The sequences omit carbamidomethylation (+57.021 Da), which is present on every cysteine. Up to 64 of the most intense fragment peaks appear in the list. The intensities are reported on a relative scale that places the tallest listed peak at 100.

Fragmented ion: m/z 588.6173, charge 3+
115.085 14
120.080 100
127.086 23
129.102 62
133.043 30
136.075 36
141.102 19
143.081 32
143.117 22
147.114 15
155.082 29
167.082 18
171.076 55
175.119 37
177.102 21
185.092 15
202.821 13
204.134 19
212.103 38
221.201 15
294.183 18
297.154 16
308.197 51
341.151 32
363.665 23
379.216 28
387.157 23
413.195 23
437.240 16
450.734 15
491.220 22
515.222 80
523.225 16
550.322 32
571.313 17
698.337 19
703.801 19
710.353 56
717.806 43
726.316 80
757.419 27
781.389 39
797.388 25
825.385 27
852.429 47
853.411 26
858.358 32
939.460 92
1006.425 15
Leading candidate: DRDQPNVSAACLE[+14.0157]FK (0.80) or DRDQPNVSAACLEFK[+14.0157] (0.05)
The site of the modification is ambiguous.
Measured neutral mass: 1762.830 Da
Marked peaks (top candidate):
115.085 14 internal AA-CO
120.080 100 Imm-F
127.086 23 ?
129.102 62 y1-H2O
133.043 30 Imm-C(cam)
136.075 36 ?
141.102 19 ?
143.081 32 internal AA
143.117 22 ?
147.114 15 y1
155.082 29 ?
167.082 18 ?
171.076 55 ?
175.119 37 ?
177.102 21 ?
185.092 15 ?
202.821 13 ?
204.134 19 ?
212.103 38 internal PN
221.201 15 ?
294.183 18 y2
297.154 16 ?
308.197 51 ?
341.151 32 ?
363.665 23 b6^2+
379.216 28 ?
387.157 23 b3
413.195 23 b7^2+
437.240 16 y3
450.734 15 ?
491.220 22 ?
515.222 80 b4
523.225 16 ?
550.322 32 y4
571.313 17 ?
698.337 19 ?
703.801 19 ?
710.353 56 y5
717.806 43 ?
726.316 80 b6
757.419 27 ?
781.389 39 y6
797.388 25 a7
825.385 27 b7
852.429 47 y7
853.411 26 ?
858.358 32 ?
939.460 92 y8
1006.425 15 ?

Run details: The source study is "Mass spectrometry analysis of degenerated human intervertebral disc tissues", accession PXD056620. Material from Homo sapiens was analysed. Sample details: material: intervertebral disc; clinical group: degenerative disc disease. The digestion used trypsin. MS instrument: Q Exactive HF | fragmentation: HCD.